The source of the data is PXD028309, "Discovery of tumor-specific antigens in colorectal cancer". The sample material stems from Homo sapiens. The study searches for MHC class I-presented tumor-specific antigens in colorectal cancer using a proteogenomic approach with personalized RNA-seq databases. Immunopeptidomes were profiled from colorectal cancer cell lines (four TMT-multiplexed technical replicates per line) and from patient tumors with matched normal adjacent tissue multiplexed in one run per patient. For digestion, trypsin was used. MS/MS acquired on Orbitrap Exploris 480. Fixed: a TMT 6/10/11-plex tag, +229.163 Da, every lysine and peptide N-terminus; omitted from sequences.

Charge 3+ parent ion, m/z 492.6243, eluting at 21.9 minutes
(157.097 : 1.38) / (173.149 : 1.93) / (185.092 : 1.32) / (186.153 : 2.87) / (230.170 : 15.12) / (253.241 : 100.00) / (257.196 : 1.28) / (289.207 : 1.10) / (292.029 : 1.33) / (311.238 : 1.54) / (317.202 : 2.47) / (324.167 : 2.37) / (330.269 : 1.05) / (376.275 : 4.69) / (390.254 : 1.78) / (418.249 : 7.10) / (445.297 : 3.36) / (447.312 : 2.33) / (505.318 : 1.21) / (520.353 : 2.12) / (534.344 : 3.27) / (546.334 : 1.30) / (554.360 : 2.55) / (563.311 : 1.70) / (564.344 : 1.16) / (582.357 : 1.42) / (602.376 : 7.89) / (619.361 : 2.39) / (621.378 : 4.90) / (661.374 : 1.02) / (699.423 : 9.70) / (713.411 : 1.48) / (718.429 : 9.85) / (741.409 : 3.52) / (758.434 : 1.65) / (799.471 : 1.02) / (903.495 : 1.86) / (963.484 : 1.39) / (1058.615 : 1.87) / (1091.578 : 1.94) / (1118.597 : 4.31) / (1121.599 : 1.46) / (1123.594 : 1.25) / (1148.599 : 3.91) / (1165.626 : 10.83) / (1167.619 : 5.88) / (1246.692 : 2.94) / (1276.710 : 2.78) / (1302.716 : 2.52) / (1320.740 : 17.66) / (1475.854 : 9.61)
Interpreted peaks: tag ion = 230.170, y5 = 718.429, prec = 1475.854, b2 = 418.249, y4 = 621.378, y1 = 376.275, b5-NH3 = 741.409, y3 = 534.344, b1 = 317.202, y2 = 447.312, y8 = 1058.615, a2 = 390.254, b5 = 758.434, a1 = 289.207
Interpretation: STPSRPSSAK (secure, 99%)
Precursor error: +0.1 ppm | Intensity explained: 25% | Bond coverage: 7 of 9 | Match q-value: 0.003 | Protein match: Microtubule-associated protein RP/EB family member 2 (MAPRE2, Q15555) | Taxon: Homo sapiens | Observed mass: 1474.851 Da | Termini: one end was not made by the enzyme | Order not shown by the fragments: P3-R5